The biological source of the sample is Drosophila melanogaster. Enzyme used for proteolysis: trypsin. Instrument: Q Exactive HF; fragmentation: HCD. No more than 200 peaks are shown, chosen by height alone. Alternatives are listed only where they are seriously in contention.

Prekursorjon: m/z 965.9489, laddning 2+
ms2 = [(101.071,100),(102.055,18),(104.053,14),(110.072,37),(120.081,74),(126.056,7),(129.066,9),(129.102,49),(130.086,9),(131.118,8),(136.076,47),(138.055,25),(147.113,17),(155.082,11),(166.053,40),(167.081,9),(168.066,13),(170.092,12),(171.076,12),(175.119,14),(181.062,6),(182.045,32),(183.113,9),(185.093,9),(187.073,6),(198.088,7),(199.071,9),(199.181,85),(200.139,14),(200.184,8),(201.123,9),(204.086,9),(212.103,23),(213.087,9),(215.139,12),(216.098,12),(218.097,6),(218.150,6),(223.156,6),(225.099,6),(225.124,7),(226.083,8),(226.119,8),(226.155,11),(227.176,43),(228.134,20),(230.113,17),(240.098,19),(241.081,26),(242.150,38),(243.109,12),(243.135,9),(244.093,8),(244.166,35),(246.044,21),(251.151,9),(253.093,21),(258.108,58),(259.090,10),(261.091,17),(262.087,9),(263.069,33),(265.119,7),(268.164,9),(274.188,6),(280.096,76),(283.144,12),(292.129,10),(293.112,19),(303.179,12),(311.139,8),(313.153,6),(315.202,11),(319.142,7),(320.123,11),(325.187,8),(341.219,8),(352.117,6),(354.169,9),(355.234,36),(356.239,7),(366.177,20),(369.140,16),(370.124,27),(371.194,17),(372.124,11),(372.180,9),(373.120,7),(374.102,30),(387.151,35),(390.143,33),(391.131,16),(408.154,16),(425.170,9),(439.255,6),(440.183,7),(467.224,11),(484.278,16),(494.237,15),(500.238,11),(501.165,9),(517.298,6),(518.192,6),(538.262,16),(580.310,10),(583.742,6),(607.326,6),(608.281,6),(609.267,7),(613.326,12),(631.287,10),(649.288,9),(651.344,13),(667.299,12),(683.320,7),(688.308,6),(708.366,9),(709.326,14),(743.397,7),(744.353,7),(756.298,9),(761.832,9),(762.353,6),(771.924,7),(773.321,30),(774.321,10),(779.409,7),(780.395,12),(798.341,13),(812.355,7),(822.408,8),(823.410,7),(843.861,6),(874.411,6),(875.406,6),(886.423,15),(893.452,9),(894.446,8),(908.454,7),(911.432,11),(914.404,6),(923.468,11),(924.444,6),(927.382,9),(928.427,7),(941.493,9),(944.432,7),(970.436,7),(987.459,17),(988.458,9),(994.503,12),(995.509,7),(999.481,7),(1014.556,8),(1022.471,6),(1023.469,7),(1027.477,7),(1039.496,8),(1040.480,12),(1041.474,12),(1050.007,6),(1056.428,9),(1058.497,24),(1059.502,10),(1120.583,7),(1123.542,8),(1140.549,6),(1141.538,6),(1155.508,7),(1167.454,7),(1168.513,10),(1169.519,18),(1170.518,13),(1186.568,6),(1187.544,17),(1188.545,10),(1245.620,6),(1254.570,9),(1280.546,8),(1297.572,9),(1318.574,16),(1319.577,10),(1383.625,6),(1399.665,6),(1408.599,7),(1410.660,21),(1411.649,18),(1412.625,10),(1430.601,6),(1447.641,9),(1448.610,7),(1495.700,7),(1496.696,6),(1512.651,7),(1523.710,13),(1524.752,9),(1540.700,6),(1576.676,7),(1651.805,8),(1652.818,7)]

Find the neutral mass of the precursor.
The neutral mass is 1929.883 Da, from (m/z − 1.00728) × 2.

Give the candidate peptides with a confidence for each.
LLQEEMEATLHDIQNM(ox) - very high

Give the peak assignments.
mz,ion
101.07,Q immonium
102.06,E immonium
104.05,M immonium
110.07,H immonium
166.05,y1
199.18,a2
200.18,a2 isotope
216.10,y2-CH4SO
227.18,b2
262.09,y2-H2O
263.07,y2-NH3
280.10,y2
355.23,b3
356.24,b3 isotope
366.18,internal LHD
369.14,internal QEE-H2O
371.19,internal LQE
387.15,internal QEE
390.14,y3-H2O
391.13,y3-NH3
408.15,y3
467.22,internal TLHD
484.28,b4
494.24,y8++
500.24,internal LQEE
518.19,internal QEEM
613.33,b5
709.33,y6-CH4SO
744.35,b6
756.30,y6-NH3
773.32,y6
774.32,y6 isotope
822.41,y7-CH4SO
823.41,y7-CH4SO isotope
843.86,y14-H2O++
874.41,b15-H2O++
886.42,y7
944.43,b8
970.44,y8-NH3
987.46,y8
988.46,y8 isotope
994.50,y9-CH4SO
995.51,y9-CH4SO isotope
1027.48,b9-H2O
1040.48,y9-H2O
1041.47,y9-NH3
1058.50,y9
1059.50,y9 isotope
1123.54,y10-CH4SO
1140.55,b10-H2O
1141.54,b10-NH3
1169.52,y10-H2O
1170.52,y10-H2O isotope
1187.54,y10
1188.55,y10 isotope
1318.57,y11
1319.58,y11 isotope
1383.63,y12-CH4SO
1410.66,b12
1430.60,y12-NH3
1447.64,y12
1576.68,y13
1651.81,b14
1652.82,b14 isotope

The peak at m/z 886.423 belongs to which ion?
m/z 886.423, ion y7, the last 7 residues (LHDIQNM), charge 1+.

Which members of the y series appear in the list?
y1, y2, y3, y6, y7, y8, y9, y10, y11, y12 and y13.

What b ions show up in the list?
b2, b3, b4, b5, b6, b8, b12 and b14.